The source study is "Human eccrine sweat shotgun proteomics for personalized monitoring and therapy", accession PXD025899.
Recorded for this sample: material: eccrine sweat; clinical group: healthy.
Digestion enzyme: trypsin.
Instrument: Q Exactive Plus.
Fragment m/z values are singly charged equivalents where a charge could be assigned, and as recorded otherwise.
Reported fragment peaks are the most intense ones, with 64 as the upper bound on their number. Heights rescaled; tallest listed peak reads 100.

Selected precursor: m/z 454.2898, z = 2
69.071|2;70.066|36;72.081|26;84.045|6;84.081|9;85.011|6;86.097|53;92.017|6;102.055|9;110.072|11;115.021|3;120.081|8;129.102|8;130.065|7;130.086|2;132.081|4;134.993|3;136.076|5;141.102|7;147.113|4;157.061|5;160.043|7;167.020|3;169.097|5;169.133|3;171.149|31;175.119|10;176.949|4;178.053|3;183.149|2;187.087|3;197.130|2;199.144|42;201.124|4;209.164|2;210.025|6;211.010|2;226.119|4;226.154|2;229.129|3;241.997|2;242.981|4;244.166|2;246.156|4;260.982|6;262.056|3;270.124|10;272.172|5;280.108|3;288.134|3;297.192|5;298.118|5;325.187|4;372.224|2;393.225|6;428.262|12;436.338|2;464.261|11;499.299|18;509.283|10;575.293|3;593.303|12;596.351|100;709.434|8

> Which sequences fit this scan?
VVIPAGVPR
Est. probability: 99%

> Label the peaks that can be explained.
imm. P	70.07
imm. V	72.08
imm. L/I	86.10
PA-CO internal	141.10
PA internal	169.10
VP-CO internal	169.13
a2	171.15
y1	175.12
VP internal	197.13
b2	199.14
PAG internal	226.12
y2	272.17
PAGV internal	325.19
y4	428.26
y5	499.30
y6	596.35
y7	709.43